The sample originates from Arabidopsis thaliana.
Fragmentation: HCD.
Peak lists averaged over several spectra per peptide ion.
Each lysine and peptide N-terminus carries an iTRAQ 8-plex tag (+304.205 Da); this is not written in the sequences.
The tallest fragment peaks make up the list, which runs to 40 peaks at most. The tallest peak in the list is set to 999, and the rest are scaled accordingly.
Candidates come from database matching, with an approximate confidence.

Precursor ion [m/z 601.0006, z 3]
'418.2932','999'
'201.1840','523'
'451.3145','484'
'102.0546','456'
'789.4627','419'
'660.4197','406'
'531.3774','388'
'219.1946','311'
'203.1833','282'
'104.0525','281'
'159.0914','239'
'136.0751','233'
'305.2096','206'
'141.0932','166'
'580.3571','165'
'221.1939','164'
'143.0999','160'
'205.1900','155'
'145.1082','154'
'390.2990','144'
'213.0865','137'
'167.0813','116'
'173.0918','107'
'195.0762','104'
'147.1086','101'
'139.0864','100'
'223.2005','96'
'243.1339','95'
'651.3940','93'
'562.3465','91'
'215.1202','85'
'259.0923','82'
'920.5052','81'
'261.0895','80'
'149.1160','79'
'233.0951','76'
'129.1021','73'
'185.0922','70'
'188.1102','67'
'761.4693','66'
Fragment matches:
  451.31 y1 +K
  580.36 y2 +E
  651.39 y3 +A
  418.29 b1 +I
  531.38 b2 +L
  660.42 b3 +E
  789.46 b4 +E
  920.51 b5 +M
  562.35 y2-H2O
  390.30 a1
  761.47 a4
  173.09 int TA
  233.10 int EM-CO
  243.13 int LE
  259.09 int EE
  261.09 int EM
  102.05 E immonium
  104.05 M immonium
  305.21 intact tag
Plausible peptides:
- ILEEMETAEK, 99%
Modified residues: only the fixed ones
Elemental formula: C64[13C]14H133N17[15N]2O26S
Protein match: Photosystem II repair protein PSB27-H1, chloroplastic (PSB27-1, Q9LR64)
Location: 159-168
Species: Arabidopsis thaliana